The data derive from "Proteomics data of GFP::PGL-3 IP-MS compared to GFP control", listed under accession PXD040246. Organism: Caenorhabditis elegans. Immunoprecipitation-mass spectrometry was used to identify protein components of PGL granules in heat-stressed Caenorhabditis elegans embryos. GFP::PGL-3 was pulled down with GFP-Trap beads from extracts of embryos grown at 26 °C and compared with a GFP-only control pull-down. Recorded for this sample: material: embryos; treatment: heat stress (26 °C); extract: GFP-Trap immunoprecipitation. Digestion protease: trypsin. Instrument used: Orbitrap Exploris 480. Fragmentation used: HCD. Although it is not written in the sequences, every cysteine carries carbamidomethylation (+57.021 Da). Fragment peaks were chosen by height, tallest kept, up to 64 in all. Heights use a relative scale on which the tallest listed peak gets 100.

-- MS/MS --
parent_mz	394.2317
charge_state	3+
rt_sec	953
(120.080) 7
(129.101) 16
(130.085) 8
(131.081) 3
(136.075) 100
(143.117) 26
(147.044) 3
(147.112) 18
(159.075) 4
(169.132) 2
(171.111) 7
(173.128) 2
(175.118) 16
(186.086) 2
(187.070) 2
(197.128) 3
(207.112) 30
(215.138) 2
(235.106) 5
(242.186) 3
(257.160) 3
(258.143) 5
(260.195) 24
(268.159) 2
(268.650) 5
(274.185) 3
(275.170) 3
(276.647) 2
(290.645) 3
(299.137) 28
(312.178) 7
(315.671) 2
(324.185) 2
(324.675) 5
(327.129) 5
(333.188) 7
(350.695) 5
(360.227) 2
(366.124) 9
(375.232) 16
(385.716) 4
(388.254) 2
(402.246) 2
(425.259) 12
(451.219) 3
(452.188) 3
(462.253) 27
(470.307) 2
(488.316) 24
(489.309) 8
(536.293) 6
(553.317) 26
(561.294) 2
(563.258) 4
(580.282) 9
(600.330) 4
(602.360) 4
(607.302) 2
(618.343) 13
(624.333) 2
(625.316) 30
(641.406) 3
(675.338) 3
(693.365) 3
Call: KHANEILTVR 90%
Modifications: none
Formula: C51H89N17O15
Mass error: +0.7 ppm
From protein: Ectopic P granules protein 2 (epg-2, Q95XR4)
Location: 464-473
Organism: Caenorhabditis elegans
Order taken from the database: K1-E5
Assignments: 175.118 = y1, 257.160 = y2-17, 274.185 = y2, 290.645 = b5^2, 375.232 = y3, 470.307 = y4-18, 488.316 = y4, 563.258 = b5-17, 580.282 = b5, 693.365 = b6